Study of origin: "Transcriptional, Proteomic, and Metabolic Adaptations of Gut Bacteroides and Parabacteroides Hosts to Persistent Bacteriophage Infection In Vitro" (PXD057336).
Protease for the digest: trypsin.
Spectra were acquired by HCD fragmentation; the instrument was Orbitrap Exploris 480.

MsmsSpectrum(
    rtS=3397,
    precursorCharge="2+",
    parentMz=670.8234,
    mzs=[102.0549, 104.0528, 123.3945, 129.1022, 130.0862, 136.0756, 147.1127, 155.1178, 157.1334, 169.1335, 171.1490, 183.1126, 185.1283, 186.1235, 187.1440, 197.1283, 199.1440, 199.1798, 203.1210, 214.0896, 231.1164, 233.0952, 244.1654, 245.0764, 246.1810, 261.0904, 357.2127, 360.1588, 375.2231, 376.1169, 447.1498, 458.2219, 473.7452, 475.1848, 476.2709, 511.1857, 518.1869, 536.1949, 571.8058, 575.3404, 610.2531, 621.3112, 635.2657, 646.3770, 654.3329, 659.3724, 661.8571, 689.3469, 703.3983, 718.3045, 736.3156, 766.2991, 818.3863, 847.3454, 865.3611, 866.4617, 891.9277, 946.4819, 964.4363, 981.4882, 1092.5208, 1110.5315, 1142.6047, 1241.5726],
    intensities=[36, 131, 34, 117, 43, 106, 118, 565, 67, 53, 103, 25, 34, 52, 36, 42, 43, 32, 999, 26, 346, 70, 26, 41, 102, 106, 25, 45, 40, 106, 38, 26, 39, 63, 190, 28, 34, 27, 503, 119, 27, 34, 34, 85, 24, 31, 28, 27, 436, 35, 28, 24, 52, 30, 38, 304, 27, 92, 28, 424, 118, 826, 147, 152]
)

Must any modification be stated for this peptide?
Modifications to report: none.

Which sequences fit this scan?
VMEDYGAVTEVK, 0.99

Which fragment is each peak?
- y1 +K, 147.1127
- y2 +V, 246.1810
- y3 +E, 375.2231
- y4 +T, 476.2709
- y5 +V, 575.3404
- y6 +A, 646.3770
- y7 +G, 703.3983
- y8 +Y, 866.4617
- y9 +D, 981.4882
- y10 +E, 1110.5315
- y11 +M, 1241.5726
- b2 +VM, 231.1164
- b3 +E, 360.1588
- b4 +D, 475.1848
- y1-H2O, 129.1022
- y1-NH3, 130.0862
- y3-H2O, 357.2127
- y10-H2O, 1092.5208
- a2, 203.1210
- int ME-CO, 233.0952
- int ED, 245.0764
- int ME, 261.0904
- int MED, 376.1169
- immonium E, 102.0549
- immonium M, 104.0528
- immonium Y, 136.0756

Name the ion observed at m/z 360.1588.
The ion b3 gives the peak at m/z 360.1588; it corresponds to the first 3 residues (VME), charge 1+.

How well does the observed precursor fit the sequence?
We calculate m/z 670.8238, so the error is -0.5 ppm.